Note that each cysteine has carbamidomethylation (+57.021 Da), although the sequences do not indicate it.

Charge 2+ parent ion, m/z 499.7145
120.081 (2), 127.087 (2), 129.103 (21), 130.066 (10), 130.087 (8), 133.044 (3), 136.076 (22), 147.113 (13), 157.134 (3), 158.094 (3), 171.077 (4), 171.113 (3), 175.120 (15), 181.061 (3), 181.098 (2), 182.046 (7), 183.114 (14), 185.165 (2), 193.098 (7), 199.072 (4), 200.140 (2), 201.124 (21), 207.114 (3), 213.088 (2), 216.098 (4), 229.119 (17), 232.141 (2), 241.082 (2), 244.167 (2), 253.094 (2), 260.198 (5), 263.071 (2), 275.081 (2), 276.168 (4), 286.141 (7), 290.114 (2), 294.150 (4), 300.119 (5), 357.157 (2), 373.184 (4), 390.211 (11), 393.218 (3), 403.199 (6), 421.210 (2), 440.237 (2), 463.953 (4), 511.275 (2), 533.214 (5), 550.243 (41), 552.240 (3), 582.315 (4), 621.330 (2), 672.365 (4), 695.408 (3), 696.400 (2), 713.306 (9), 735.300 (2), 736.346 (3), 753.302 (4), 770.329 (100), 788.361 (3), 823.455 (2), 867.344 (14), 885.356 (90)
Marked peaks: 147.113 y1 | 294.150 y2 | 393.218 y3 | 621.330 y5 | 263.071 b2 | 129.103 y1-H2O | 130.087 y1-NH3 | 199.072 b2-CH4SO
Ranked matches:
- DM[Oxidation]DEVVM[Oxidation]K [90%]
Monoisotopic mass: 997.4096 Da | Intensity explained: 10% | Backbone bonds with an ion: 5 of 7 | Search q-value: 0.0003 | Order not shown by the fragments: D1-M2, E4-V5

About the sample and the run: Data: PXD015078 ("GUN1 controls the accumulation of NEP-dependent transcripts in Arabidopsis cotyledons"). The sample under study is from Arabidopsis thaliana. Digestion: trypsin. Which instrument? Q Exactive.